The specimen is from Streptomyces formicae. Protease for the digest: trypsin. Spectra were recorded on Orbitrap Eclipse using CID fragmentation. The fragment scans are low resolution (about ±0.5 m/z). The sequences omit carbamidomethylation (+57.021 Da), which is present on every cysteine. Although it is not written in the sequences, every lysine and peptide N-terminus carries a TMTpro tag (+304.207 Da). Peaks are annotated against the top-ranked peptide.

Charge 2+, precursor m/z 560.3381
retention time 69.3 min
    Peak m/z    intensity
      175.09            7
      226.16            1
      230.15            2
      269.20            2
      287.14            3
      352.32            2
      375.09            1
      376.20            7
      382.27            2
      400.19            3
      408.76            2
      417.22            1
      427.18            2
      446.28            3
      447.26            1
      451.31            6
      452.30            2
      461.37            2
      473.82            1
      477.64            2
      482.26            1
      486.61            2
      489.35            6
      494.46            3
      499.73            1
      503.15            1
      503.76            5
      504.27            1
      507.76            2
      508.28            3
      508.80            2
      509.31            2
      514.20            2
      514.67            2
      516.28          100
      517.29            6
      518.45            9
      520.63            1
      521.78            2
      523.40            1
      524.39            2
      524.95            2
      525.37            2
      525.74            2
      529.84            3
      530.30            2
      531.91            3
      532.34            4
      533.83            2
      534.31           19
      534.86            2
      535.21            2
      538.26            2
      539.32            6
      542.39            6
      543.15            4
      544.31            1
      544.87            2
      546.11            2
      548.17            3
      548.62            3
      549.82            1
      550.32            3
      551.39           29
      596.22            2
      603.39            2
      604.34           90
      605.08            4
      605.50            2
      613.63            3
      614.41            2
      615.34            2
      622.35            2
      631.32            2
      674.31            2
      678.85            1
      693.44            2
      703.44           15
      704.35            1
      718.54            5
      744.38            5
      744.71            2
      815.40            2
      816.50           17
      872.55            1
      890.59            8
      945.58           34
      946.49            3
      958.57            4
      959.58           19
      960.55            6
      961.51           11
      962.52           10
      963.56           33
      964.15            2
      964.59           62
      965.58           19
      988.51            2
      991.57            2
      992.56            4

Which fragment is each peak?
ion	m/z
y1 +R	175.09
y4 +VLE	516.28
y5 +D	631.32
y6 +L	744.38
b1 +A	376.20
b2 +L	489.35
b3 +D	604.34
b4 +V	703.44
b5 +L	816.50
b6 +E	945.58
y2-NH3	287.14
y3-NH3	400.19
parent-H2O^2+	551.39
y4 isotope	517.29
b4 isotope	704.35
b6 isotope	946.49

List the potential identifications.
ALDVLER 99%